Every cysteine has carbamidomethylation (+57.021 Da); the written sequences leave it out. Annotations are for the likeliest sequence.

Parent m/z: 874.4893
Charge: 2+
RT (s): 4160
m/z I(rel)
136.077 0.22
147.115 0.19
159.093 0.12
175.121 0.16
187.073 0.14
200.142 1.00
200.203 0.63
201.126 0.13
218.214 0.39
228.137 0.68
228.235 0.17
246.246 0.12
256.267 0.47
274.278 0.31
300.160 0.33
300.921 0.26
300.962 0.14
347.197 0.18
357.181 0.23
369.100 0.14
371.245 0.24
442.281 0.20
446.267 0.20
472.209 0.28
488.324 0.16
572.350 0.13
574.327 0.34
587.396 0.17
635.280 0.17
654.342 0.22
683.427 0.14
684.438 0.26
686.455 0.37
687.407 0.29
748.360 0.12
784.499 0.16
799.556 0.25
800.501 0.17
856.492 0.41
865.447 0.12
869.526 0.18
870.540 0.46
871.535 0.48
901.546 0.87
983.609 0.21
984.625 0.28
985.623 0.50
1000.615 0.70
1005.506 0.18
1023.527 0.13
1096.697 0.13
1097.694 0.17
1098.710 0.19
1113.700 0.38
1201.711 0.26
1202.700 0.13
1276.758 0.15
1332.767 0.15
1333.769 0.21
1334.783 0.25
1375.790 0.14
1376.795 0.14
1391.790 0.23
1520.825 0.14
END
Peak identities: 147.115: y1; 347.197: y3; 446.267: y4; 574.327: y5; 687.407: y6; 800.501: y7; 901.546: y8; 1000.615: y9; 1113.700: y10; 1276.758: y11; 1391.790: y12; 1520.825: y13; 228.137: b2; 357.181: b3; 472.209: b4; 635.280: b5; 748.360: b6; 200.142: a2; 300.160: int VAE; 136.077: immonium Y
Hits:
1) NLEDYLVTLIQVAEK [99%]
Modified residues: none
Elemental formula: C79H130N18O26
Calculated monoisotopic mass: 1746.9404 Da
Precursor mass error: +13.5 ppm
Explained intensity: 40%
Bond coverage: 12 of 14
Species: Carnobacterium maltaromaticum
Residues the ladder does not order: N1-L2, A13-E14

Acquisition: Digestion of the proteins employed trypsin. MS/MS on Q Exactive HF-X, fragmentation by HCD.